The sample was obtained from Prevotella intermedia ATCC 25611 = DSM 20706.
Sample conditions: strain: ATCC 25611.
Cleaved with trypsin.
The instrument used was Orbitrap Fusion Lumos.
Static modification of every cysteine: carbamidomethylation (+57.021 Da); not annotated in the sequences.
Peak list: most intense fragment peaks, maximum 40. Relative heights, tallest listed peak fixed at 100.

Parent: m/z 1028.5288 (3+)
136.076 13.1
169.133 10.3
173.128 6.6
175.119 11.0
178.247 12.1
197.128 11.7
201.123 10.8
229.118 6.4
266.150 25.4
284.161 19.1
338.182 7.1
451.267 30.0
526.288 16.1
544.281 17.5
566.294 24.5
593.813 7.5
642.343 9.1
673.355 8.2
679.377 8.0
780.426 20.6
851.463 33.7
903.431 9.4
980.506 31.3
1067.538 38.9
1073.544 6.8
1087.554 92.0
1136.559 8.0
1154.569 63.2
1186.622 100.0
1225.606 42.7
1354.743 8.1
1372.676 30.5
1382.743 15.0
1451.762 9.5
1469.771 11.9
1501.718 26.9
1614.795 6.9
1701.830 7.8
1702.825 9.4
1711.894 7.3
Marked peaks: y1 175.12, y2 338.18, y3 451.27, y4 566.29, y5 679.38, y6 780.43, y7 851.46, y8 980.51, y9 1067.54, y10 1154.57, y11 1225.61, y12 1372.68, y13 1501.72, y14 1614.80, y15 1701.83, b10 1087.55, b10++ 544.28, b11 1186.62, b11++ 593.81, b12++ 642.34, b13 1382.74, b14 1469.77, b16 1711.89, y10-H2O 1136.56, b14-H2O 1451.76, a13 1354.74, int(VP-CO) 169.13, int(SI-CO) 173.13, int(VP) 197.13, int(SI) 201.12, int(ID) 229.12, int(PVS-H2O) 266.15, int(PVS) 284.16, int(PVSIE) 526.29, int(PVSIEF) 673.36, imm. Y 136.08, y15 isotope 1702.83
Likeliest peptide: LASRPNLGYDVPVSIEFASSEATIDLYR, probability 0.99
Mods: none
Formula: C138H215N35O45
Calculated mass: 3082.5611 Da
Mass error: +1.1 ppm
Matched intensity: 97%
Order not shown by the fragments: L1-D10